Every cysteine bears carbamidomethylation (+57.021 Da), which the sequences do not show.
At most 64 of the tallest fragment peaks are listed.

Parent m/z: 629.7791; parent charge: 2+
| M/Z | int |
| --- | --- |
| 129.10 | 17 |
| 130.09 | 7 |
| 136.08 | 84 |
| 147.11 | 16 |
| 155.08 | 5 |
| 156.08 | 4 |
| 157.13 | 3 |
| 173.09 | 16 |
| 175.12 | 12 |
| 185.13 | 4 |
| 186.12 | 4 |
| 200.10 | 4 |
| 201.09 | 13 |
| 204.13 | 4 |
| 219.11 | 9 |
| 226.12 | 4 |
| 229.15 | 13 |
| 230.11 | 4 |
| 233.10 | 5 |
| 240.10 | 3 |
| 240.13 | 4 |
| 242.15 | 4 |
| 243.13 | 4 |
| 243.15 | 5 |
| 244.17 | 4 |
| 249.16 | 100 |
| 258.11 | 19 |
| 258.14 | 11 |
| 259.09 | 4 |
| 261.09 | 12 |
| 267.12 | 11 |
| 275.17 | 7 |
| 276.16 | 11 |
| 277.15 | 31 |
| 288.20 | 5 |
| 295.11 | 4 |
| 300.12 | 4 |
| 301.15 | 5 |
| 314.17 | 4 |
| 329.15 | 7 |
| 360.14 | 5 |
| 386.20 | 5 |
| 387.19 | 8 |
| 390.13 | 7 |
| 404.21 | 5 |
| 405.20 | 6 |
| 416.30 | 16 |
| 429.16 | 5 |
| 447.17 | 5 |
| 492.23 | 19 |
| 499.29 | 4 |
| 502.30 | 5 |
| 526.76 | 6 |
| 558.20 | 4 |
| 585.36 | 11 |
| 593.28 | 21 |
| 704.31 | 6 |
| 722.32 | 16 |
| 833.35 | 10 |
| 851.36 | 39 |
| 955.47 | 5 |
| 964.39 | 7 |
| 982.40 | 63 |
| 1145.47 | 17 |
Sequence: LYMEETSEEK
Assignment confidence: high
Alternative assignments: none in contention
Elemental formula: C53H83N11O22S; Calculated monoisotopic mass: 1257.5435 Da; Mass error: +0.1 ppm; Explained intensity: 69%; Bonds covered: 9 of 9; Taxon: Homo sapiens
Ion assignments: 129.10 -> y1-H2O | 130.09 -> y1-NH3 | 136.08 -> immonium Y | 147.11 -> y1 | 233.10 -> internal ME-CO | 249.16 -> a2 | 258.14 -> y2-H2O | 259.09 -> internal EE | 261.09 -> internal ME | 267.12 -> internal YM-CO | 276.16 -> y2 | 277.15 -> b2 | 295.11 -> internal YM | 360.14 -> internal EET | 387.19 -> y3-H2O | 390.13 -> internal MEE | 405.20 -> y3 | 447.17 -> internal EETS | 492.23 -> y4 | 593.28 -> y5 | 704.31 -> y6-H2O | 722.32 -> y6 | 833.35 -> y7-H2O | 851.36 -> y7 | 964.39 -> y8-H2O | 982.40 -> y8 | 1145.47 -> y9

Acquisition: This sample is of Homo sapiens origin. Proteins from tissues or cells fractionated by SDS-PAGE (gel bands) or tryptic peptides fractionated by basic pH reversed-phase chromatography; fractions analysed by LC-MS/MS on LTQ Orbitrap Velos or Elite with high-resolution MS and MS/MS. Recorded for this sample: clinical group: histologically normal; time: adult; material: monocytes; extract: basic reversed-phase peptide fractionation; method: basic reversed-phase fractionation, LTQ Orbitrap Elite; fraction: 14. Fragmentation was carried out by HCD.